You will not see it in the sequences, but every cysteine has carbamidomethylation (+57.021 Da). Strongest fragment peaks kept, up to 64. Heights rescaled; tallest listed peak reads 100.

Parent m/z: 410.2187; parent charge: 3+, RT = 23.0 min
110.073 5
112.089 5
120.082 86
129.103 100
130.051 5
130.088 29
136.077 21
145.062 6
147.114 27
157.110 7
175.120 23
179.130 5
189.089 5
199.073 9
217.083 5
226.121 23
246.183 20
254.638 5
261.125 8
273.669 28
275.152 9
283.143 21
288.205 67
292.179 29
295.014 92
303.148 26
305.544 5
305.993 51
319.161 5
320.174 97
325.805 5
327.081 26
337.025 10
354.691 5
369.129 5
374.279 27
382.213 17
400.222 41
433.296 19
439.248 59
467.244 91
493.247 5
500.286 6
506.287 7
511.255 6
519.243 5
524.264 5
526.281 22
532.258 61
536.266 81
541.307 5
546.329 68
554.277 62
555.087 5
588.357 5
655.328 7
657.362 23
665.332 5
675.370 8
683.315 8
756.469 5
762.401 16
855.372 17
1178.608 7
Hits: {"RYFSEGDKVK": 0.99}
PTMs: none; Chemical formula: C55H85N15O17; Explained intensity: 65%; Order not fixed by the main ion series: R1-Y2, G6-D7
Fragment ions: y1-H2O = 129.103 | b2 = 320.174 | b3 = 467.244 | immonium F = 120.082 | b4-H2O = 536.266 | y5 = 546.329 | b4 = 554.277 | a3 = 439.248 | int GDKV = 400.222 | y1-NH3 = 130.088 | a2 = 292.179 | y5++ = 273.669 | y1 = 147.114 | y3 = 374.279 | b2-NH3 = 303.148 | y6-H2O = 657.362 | a4 = 526.281 | immonium Y = 136.077 | y2 = 246.183 | b7 = 855.372 | y7 = 762.401 | int SE-H2O = 199.073 | b5 = 683.315 | y6 = 675.370 | a5 = 655.328 | int SE = 217.083 | immonium R-NH3 = 112.089 | int SE-CO = 189.089 | y3-NH3++ = 179.130

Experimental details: organism=Homo sapiens. Digested with trypsin. Note that fragmentation was by HCD.